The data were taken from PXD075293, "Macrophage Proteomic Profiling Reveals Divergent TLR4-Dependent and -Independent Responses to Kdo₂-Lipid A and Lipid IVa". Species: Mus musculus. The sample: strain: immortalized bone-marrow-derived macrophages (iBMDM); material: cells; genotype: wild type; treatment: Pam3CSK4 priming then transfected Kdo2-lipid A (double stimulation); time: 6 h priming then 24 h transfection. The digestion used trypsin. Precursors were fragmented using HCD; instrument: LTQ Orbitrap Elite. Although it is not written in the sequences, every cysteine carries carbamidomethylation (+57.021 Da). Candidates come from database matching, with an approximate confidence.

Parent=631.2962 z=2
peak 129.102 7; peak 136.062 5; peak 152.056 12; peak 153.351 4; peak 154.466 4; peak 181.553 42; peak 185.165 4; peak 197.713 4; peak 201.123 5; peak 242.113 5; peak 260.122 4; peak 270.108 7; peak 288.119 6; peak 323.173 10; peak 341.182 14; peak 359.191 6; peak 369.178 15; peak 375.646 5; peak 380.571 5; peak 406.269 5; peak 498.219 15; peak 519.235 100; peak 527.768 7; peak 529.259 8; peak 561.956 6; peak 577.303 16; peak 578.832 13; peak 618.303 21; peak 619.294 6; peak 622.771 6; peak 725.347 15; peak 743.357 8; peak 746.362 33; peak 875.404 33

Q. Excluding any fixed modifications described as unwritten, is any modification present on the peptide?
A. None.

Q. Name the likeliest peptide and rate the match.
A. EGTVEQVPCSR
Conf.: very high
Other candidates: nothing close

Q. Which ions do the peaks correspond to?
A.
y4: 519.235
y7: 875.404
y6: 746.362
y5: 618.303
b4-18: 369.178
b7-18: 725.347
b5-18: 498.219
b7: 743.357
y9-18^2+: 529.259
b3-18: 270.108
b3: 288.119
int(TV): 201.123
a3: 260.122

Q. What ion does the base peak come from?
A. The ion y4 accounts for m/z 519.235: the last 4 residues (PCSR), charge 1+.

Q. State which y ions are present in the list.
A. y4, y5, y6 and y7.

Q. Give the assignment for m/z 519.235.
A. m/z: 519.235 | Ion: y4 | Description: the last 4 residues (PCSR), charge 1+

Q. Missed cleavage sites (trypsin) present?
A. No site was missed.